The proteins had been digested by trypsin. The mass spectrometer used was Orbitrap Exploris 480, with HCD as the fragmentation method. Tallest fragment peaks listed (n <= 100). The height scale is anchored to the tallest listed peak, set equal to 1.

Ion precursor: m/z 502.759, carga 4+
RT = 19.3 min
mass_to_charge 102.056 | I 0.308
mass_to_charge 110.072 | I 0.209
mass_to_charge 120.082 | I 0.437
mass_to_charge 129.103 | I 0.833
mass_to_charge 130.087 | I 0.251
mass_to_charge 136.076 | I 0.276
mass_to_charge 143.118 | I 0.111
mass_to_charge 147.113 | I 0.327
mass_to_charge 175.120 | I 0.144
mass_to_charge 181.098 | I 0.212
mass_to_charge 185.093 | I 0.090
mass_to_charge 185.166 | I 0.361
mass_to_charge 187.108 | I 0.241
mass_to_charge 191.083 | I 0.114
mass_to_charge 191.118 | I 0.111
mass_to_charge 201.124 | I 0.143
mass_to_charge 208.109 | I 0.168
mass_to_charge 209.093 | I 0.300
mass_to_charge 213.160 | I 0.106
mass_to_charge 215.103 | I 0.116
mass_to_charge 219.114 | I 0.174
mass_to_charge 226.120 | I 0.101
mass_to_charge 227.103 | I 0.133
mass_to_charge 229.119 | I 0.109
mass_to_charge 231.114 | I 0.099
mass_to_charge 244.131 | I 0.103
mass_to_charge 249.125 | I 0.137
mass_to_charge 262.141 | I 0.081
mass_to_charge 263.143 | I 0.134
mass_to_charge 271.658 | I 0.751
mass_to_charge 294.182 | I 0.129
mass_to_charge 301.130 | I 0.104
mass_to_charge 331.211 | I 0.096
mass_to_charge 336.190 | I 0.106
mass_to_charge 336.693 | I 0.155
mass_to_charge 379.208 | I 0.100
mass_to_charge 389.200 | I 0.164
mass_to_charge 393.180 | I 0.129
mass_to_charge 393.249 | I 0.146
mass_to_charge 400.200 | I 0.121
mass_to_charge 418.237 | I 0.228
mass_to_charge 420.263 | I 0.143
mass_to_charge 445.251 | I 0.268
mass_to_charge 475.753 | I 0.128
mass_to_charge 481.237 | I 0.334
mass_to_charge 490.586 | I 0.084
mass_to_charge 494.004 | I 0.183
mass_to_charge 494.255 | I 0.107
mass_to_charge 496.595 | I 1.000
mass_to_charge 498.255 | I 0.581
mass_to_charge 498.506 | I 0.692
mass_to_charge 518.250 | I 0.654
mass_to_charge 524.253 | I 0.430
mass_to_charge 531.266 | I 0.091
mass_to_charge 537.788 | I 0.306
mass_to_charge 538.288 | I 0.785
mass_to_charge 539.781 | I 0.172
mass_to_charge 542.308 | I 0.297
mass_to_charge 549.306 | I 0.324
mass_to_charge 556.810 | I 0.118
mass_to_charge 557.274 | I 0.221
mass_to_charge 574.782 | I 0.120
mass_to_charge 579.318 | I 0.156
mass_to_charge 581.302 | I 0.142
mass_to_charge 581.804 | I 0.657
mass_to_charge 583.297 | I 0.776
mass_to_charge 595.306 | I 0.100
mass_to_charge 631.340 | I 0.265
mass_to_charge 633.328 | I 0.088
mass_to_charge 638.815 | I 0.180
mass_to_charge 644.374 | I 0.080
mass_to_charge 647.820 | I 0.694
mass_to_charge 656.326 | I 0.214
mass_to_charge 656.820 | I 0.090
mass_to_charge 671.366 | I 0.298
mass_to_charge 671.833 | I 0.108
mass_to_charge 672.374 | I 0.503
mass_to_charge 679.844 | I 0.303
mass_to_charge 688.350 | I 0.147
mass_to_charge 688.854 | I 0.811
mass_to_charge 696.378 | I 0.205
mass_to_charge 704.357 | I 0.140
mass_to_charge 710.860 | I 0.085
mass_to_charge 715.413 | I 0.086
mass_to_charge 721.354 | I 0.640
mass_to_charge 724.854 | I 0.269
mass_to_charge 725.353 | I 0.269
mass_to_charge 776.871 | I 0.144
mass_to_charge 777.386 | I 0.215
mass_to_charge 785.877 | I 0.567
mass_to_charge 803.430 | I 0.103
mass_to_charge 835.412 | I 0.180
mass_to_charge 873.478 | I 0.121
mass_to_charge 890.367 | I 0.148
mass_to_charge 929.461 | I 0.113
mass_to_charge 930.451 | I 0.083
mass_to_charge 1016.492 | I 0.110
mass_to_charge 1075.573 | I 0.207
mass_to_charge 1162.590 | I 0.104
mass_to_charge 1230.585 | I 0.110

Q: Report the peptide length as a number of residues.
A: Its length is 17 residues.

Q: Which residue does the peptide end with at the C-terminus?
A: Arginine (R)

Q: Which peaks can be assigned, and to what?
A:
y1 175.120
y3 331.211
y4 445.251
y5 542.308
y5 2+ 271.658
y7 2+ 418.237
y8 2+ 475.753
y9 2+ 539.781
y10 2+ 583.297
y10 3+ 389.200
y11 2+ 647.820
y12 2+ 721.354
y12 3+ 481.237
y13 2+ 785.877
y13 3+ 524.253
y14 2+ 835.412
y14 3+ 557.274
b2 226.120
y5-NH3 2+ 263.143
y9-NH3 2+ 531.266
y10-NH3 2+ 574.782
y11-H2O 2+ 638.815
y13-H2O 2+ 776.871
b2-H2O 208.109
b2-NH3 209.093
b4-H2O 420.263
b5-H2O 549.306
b6-H2O 696.378
b11-H2O 2+ 656.326
b11-NH3 2+ 656.820
b12-H2O 2+ 724.854
b12-NH3 2+ 725.353
precursor-H2O 4+ 498.255
precursor-NH3 4+ 498.506
int LV-CO 185.166
int VE-CO 201.124
int LV 213.160
int VE 229.119
Imm-E 102.056
Imm-H 110.072
Imm-F 120.082

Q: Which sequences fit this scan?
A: QPLVEFESQDRHPNGVR
Reliability: 0.99

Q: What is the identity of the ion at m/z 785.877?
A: Identity of m/z 785.877: y13 2+ - the last 13 residues (EFESQDRHPNGVR), charge 2+.

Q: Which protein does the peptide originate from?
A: Methyl-accepting chemotaxis protein (C3Y92_16285, A0A4P6HNQ7, Solidesulfovibrio carbinolicus), residues 171 to 187.

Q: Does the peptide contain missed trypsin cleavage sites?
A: The sequence shows 1: after R11.